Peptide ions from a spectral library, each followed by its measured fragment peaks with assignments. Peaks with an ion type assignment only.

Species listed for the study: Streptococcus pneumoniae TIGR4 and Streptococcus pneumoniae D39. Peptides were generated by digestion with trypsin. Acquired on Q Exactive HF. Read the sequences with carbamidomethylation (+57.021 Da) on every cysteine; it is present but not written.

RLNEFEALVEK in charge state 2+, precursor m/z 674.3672
<pre>
> 102.055	160 Imm-E
> 120.080	126 Imm-F
> 129.102	489 y1-H2O+
> 147.113	621 y1+
> 185.166	51 internal LV-CO
> 201.124	88 internal VE-CO
> 213.162	38 internal LV
> 229.119	77 internal VE
> 258.145	837 y2-H2O+
> 276.155	422 y2+
> 375.227	252 y3+
> 395.201	154 b6++
> 430.719	64 b7++
> 488.313	55 y4+
> 513.278	153 b4+
> 559.346	50 y5+
> 660.354	79 b5+
> 789.390	572 b6+
> 843.405	114 b7-NH3+
> 860.427	999 b7+
> 945.519	445 a8+
> 956.499	75 b8-NH3+
> 973.509	945 b8+
> 1044.592	458 a9+
> 1072.583	355 b9+
> 1174.617	63 y10-NH3+
> 1201.603	176 b10+
</pre>
Confidence in the match: 0.99

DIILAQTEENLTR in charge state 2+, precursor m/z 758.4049
<pre>
> 175.121	113 y1+
> 201.123	988 a2+
> 229.119	999 b2+
> 276.169	162 y2+
> 342.200	593 b3+
> 503.290	208 y4+
> 632.337	180 y5+
> 761.386	213 y6+
> 972.470	200 y8-H2O+
> 990.481	360 y8+
> 1061.504	757 y9+
> 1174.598	380 y10+
</pre>
Confidence in the match: 0.99